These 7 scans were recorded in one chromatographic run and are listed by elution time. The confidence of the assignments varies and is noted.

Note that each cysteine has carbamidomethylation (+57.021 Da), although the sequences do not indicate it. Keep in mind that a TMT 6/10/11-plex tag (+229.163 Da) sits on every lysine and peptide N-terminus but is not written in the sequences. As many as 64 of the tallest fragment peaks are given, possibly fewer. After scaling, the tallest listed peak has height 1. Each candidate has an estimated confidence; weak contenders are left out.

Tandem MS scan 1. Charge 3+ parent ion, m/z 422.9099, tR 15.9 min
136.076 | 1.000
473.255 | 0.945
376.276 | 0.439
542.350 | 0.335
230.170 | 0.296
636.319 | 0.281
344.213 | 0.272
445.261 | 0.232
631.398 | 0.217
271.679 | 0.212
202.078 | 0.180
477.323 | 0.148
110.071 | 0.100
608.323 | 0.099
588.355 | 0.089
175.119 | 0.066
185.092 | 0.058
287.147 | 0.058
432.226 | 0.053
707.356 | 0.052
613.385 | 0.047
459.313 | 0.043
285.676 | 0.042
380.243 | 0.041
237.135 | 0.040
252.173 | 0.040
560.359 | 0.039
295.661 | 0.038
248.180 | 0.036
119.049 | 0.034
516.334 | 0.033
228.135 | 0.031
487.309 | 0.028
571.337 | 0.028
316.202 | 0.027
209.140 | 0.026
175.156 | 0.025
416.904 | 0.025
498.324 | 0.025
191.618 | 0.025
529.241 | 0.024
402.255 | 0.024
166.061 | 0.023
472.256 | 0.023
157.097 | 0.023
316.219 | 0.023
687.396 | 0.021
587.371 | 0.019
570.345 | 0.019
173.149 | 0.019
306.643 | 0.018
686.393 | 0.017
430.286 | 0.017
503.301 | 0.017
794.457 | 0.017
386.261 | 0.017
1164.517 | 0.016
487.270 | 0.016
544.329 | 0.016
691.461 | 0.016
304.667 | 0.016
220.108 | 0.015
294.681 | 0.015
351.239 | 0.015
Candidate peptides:
* NEYAT[Dehydrated]TK | 85%
Modifications: dehydration on T5; Source protein: Uracil-DNA glycosylase (ung, A0AAD0YVL8)
Annotated peaks:
m/z 376.276: y1+
m/z 477.323: y2+
m/z 560.359: y3+
m/z 631.398: y4+
m/z 316.202: y4++
m/z 794.457: y5+
m/z 344.213: b1+
m/z 473.255: b2+
m/z 636.319: b3+
m/z 707.356: b4+
m/z 459.313: y2-H2O+
m/z 542.350: y3-H2O+
m/z 271.679: y3-H2O++
m/z 613.385: y4-H2O+
m/z 316.219: a1+
m/z 445.261: a2+
m/z 608.323: a3+
m/z 416.904: parent-H2O+++
m/z 157.097: int T[Dehydrated]T-CO
m/z 185.092: int T[Dehydrated]T
m/z 136.076: imm Y
m/z 230.170: cleaved tag

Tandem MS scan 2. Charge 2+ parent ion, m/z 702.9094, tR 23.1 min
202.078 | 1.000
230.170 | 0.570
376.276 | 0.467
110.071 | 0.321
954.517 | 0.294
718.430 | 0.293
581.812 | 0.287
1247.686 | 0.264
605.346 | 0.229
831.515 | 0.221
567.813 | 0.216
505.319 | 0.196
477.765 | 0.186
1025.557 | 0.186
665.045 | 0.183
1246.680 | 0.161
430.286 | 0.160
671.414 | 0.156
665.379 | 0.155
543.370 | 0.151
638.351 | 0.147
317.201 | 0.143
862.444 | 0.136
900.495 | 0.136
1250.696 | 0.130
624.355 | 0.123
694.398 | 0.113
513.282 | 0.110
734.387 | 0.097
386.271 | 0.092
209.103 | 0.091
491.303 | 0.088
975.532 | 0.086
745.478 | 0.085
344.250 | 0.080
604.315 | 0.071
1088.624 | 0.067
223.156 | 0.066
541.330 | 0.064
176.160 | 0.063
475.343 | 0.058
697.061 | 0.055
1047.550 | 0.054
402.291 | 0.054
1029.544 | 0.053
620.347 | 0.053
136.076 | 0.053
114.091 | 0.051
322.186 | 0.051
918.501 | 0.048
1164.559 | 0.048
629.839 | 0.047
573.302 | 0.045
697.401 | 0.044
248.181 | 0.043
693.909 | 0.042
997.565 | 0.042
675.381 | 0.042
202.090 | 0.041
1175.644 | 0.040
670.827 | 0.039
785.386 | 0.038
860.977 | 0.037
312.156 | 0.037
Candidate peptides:
* SLIQNDEK | 99%
Modifications: only the fixed ones; Source protein: Glycerol acyltransferase (EU348_12800, A0A411DNV2); Termini: one end was not made by the enzyme
Annotated peaks:
m/z 376.276: y1+
m/z 505.319: y2+
m/z 620.347: y3+
m/z 734.387: y4+
m/z 862.444: y5+
m/z 975.532: y6+
m/z 1088.624: y7+
m/z 317.201: b1+
m/z 430.286: b2+
m/z 543.370: b3+
m/z 900.495: b6+
m/z 1029.544: b7+
m/z 402.291: a2+
m/z 693.909: parent-H2O++
m/z 694.398: parent-NH3++
m/z 230.170: cleaved tag

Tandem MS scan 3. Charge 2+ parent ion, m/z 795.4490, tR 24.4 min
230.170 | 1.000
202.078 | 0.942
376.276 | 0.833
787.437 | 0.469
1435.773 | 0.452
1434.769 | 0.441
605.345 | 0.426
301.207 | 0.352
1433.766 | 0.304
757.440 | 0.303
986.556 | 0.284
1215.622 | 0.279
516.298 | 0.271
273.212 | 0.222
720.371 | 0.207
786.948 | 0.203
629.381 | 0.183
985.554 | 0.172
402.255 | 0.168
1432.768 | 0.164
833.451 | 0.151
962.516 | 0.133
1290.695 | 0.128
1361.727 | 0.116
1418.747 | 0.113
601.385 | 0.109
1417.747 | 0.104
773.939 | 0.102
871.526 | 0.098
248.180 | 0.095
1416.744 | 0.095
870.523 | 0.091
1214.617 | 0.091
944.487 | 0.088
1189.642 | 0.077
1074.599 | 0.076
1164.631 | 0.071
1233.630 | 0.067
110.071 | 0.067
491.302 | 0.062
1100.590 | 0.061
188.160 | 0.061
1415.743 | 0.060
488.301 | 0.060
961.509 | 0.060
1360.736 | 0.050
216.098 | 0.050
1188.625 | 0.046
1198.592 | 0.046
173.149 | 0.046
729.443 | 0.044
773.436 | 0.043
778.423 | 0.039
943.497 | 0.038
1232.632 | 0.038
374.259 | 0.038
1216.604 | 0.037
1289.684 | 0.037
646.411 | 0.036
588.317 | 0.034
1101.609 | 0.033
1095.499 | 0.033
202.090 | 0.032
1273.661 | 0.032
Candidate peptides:
* ATNLQIDNDK | 99%
Modifications: only the fixed ones; Source protein: Uncharacterized protein (EU348_04485, A0A411DJB3); Termini: one end was not made by the enzyme
Annotated peaks:
m/z 376.276: y1+
m/z 491.302: y2+
m/z 605.345: y3+
m/z 720.371: y4+
m/z 833.451: y5+
m/z 961.509: y6+
m/z 1074.599: y7+
m/z 1289.684: y9+
m/z 301.207: b1+
m/z 402.255: b2+
m/z 516.298: b3+
m/z 629.381: b4+
m/z 757.440: b5+
m/z 870.523: b6+
m/z 985.554: b7+
m/z 1214.617: b9+
m/z 588.317: y3-NH3+
m/z 943.497: y6-H2O+
m/z 944.487: y6-NH3+
m/z 273.212: a1+
m/z 374.259: a2+
m/z 488.301: a3+
m/z 601.385: a4+
m/z 729.443: a5+
m/z 230.170: cleaved tag
m/z 871.526: b6+ M+1

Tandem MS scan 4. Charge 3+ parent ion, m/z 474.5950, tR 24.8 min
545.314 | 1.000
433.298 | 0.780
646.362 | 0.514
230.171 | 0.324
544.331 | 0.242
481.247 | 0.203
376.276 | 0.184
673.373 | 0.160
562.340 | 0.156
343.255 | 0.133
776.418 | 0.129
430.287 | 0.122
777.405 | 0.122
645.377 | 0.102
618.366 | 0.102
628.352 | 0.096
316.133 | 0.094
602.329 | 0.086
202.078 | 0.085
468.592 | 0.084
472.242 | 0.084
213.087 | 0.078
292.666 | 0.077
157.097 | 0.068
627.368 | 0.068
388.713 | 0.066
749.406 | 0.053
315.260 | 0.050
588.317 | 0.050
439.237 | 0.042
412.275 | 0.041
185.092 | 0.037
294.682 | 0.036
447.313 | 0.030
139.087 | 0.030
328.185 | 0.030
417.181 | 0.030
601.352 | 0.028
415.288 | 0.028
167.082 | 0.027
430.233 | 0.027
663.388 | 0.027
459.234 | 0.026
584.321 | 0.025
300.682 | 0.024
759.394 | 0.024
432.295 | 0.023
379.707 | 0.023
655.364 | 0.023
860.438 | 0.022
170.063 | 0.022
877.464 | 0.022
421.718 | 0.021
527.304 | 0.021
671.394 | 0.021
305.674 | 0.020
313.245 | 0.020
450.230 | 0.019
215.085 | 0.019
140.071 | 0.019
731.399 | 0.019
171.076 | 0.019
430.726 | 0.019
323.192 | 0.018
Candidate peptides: no peptide assigned

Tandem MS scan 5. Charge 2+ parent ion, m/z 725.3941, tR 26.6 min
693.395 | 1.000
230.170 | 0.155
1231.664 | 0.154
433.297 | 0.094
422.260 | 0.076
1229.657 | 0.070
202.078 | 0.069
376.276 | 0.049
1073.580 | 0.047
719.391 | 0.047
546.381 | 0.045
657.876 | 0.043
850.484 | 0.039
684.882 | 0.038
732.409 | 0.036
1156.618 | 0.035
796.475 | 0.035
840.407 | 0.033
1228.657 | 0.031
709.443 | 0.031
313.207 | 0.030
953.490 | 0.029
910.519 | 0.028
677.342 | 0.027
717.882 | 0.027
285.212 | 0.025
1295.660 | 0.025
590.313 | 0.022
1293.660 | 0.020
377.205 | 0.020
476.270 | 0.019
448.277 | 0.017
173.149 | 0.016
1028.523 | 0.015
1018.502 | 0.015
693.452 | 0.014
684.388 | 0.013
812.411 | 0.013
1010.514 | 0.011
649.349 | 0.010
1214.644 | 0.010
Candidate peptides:
* M[Oxidation]YNSYLGK | 90%
Modifications: oxidation on M1; Termini: one end was not made by the enzyme
Annotated peaks:
m/z 376.276: y1+
m/z 433.297: y2+
m/z 546.381: y3+
m/z 709.443: y4+
m/z 796.475: y5+
m/z 910.519: y6+
m/z 1073.580: y7+
m/z 377.205: b1+
m/z 476.270: b2-CH4SO+
m/z 590.313: b3-CH4SO+
m/z 677.342: b4-CH4SO+
m/z 840.407: b5-CH4SO+
m/z 953.490: b6-CH4SO+
m/z 1010.514: b7-CH4SO+
m/z 693.395: parent-CH4SO++
m/z 230.170: cleaved tag

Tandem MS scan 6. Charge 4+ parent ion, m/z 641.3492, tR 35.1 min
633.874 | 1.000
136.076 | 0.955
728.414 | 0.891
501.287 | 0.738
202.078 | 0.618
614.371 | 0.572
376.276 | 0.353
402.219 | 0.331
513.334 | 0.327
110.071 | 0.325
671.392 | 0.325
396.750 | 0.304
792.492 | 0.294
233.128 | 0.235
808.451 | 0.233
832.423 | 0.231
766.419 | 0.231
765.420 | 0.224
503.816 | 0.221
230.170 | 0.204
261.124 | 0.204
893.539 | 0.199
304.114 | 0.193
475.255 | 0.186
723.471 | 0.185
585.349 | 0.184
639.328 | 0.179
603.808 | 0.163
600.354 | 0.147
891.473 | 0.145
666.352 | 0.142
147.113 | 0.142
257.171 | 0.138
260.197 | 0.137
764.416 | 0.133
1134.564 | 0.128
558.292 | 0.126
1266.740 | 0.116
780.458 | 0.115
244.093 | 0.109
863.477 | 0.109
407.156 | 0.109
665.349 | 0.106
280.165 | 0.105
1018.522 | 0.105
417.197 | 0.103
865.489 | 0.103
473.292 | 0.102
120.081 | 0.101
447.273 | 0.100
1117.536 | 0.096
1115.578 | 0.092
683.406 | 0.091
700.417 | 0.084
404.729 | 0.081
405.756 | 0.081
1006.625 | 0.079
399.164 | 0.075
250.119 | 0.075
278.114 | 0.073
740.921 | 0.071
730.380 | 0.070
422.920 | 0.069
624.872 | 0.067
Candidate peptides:
* GDVLNYQDIPYLMSPLHK with an M+1 precursor | 98%
Modifications: only the fixed ones; Source protein: Cytochrome C biogenesis protein CcsB (AOB46_11180, A0A0N0IWA2)
Annotated peaks:
m/z 376.276: y1+
m/z 513.334: y2+
m/z 257.171: y2++
m/z 723.471: y4+
m/z 405.756: y5++
m/z 402.219: b2+
m/z 501.287: b3+
m/z 614.371: b4+
m/z 728.414: b5+
m/z 891.473: b6+
m/z 1134.564: b8+
m/z 792.492: y5-H2O+
m/z 396.750: y5-H2O++
m/z 1117.536: b8-NH3+
m/z 473.292: a3+
m/z 700.417: a5+
m/z 863.477: a6+
m/z 233.128: int PY-CO
m/z 244.093: int QD
m/z 250.119: int NY-CO
m/z 261.124: int PY
m/z 278.114: int NY
m/z 407.156: int YQD
m/z 110.071: imm H
m/z 136.076: imm Y
m/z 230.170: cleaved tag

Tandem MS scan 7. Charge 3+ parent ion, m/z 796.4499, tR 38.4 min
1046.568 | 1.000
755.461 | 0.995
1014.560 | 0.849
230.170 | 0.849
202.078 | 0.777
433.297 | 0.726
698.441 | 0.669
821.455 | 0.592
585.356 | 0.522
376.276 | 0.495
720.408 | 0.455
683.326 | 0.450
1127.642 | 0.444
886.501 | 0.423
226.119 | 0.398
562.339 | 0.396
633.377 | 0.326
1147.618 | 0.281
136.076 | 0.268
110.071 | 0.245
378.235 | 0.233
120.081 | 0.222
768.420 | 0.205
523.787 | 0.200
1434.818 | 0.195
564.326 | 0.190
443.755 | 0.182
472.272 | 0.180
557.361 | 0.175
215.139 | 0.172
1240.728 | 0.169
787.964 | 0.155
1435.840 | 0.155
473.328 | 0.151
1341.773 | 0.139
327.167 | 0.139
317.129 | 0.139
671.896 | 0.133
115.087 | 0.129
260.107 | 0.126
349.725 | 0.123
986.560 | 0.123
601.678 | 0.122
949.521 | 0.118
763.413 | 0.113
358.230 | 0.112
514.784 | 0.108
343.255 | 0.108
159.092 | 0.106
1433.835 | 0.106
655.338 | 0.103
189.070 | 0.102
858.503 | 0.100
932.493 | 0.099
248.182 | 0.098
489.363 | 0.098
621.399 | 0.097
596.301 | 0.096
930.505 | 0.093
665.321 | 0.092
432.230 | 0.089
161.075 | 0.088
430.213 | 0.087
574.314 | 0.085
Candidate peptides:
* QNIIGMQLITPQTSAEGK | 99%
Modifications: only the fixed ones; Source protein: Succinate--CoA ligase [ADP-forming] subunit beta (sucC, A0A411DKH7); Termini: one end was not made by the enzyme
Annotated peaks:
m/z 376.276: y1+
m/z 433.297: y2+
m/z 562.339: y3+
m/z 633.377: y4+
m/z 720.408: y5+
m/z 821.455: y6+
m/z 949.521: y7+
m/z 1046.568: y8+
m/z 523.787: y8++
m/z 1147.618: y9+
m/z 574.314: y9++
m/z 358.230: b1+
m/z 472.272: b2+
m/z 585.356: b3+
m/z 698.441: b4+
m/z 755.461: b5+
m/z 886.501: b6+
m/z 1014.560: b7+
m/z 1127.642: b8+
m/z 1240.728: b9+
m/z 1341.773: b10+
m/z 932.493: y7-NH3+
m/z 514.784: y8-H2O++
m/z 557.361: a3+
m/z 858.503: a6+
m/z 986.560: a7+
m/z 161.075: int GM-CO
m/z 189.070: int GM
m/z 215.139: int IT
m/z 226.119: int PQ
m/z 260.107: int MQ
m/z 317.129: int GMQ
m/z 327.167: int TPQ
m/z 430.213: int IGMQ
m/z 230.170: cleaved tag

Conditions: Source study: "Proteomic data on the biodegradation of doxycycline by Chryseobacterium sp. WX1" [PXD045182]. This one is from Chryseobacterium sp. P567. Experimental condition: strain: WX1; material: cells; time: 24 h; medium: doxycycline degradation medium. The proteins had been digested by trypsin. These are HCD spectra acquired on Orbitrap Exploris 480.